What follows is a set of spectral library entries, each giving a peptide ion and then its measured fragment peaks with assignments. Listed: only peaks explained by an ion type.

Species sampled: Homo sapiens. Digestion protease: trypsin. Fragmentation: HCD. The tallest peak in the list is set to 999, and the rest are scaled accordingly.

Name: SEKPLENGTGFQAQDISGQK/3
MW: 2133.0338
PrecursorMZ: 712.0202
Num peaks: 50
120.081 476 imm. F
129.103 616 y1-H2O+
147.113 93 y1+
177.103 119 int. GF-CO
183.150 58 int. PL-CO
189.087 100 a2+
200.104 70 int. QA
205.098 82 int. GF
211.144 47 int. PL
217.082 91 b2+
258.146 58 y2-NH3+
273.120 48 int. NGT
276.134 94 int. FQ
315.131 57 int. AQD
332.193 173 y3+
333.156 45 int. GFQ
340.188 98 int. PLE
345.177 44 b3+
419.226 490 y4+
428.218 51 b8++
454.231 52 int. PLEN
468.284 46 int. EKPL
478.744 159 b9++
498.245 59 b10-H2O++
511.254 48 int. PLENG
532.311 228 y5+
555.314 57 b5+
580.784 48 b11++
635.808 49 b12-H2O++
647.338 430 y6+
684.358 116 b6+
757.389 57 y7-H2O+
758.370 253 y7-NH3+
775.396 451 y7+
798.403 107 b7+
829.406 80 y8-NH3+
846.433 999 y8+
855.421 62 b8+
895.440 48 y17++
939.451 71 b9-NH3+
956.474 150 b9+
957.468 360 y9-NH3+
974.492 296 y9+
995.485 52 b10-H2O+
1013.497 183 b10+
1121.558 98 y10+
1143.543 62 b11-NH3+
1160.564 92 b11+
1161.561 115 y11-NH3+
1178.581 138 y11+
Probability: 99%

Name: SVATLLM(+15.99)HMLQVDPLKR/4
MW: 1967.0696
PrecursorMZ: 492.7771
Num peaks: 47
110.072 26 imm. H
145.097 80 int. AT-CO
155.082 19 int. AT-H2O
159.113 999 a2+
173.092 83 int. AT
175.119 92 y1+
187.108 241 b2+
187.144 104 int. TL-CO
215.139 39 int. TL
257.179 175 y4++
258.145 23 b3+
268.166 97 int. ATL-H2O
269.107 28 int. HM
285.102 23 int. M(+15.99)H
286.177 17 int. ATL
303.214 32 y2+
314.693 25 y5++
416.143 20 int. M(+15.99)HM
416.298 41 y3+
419.249 17 y7-H2O++
419.747 21 y7-NH3++
496.326 22 y4-NH3+
499.608 23 y12+++
513.352 620 y4+
529.223 27 int. LM(+15.99)HM
537.303 43 y13+++
550.320 25 y9++
570.986 27 y14+++
594.666 19 y15+++
594.999 23 y15+++ isotope
595.333 27 y15+++ 2nd isotope
618.849 96 y10++
628.378 120 y5+
660.368 46 y11-CH4SO++
692.365 77 y11++
716.909 59 y12-CH4SO++
727.448 106 y6+
748.908 80 y12++
749.409 85 y12++ isotope
773.452 44 y13-CH4SO++
773.952 49 y13-CH4SO++ isotope
805.450 68 y13++
838.483 21 y7-NH3+
855.506 87 y7+
968.591 83 y8+
1099.632 46 y9+
1236.689 20 y10+
Probability: 99%

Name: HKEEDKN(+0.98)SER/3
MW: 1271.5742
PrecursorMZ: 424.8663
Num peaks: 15
110.072 999 imm. H
175.119 231 y1+
266.161 52 b2+
304.164 62 y2+
317.661 97 y5++
375.177 204 y6++
384.186 94 b6++
391.193 438 y3+
395.203 65 b3+
418.862 212 prec-H2O+++
495.210 77 y8-H2O++
506.220 582 y4+
568.265 273 y9++
634.320 79 y5+
639.273 128 b5+
Probability: 99%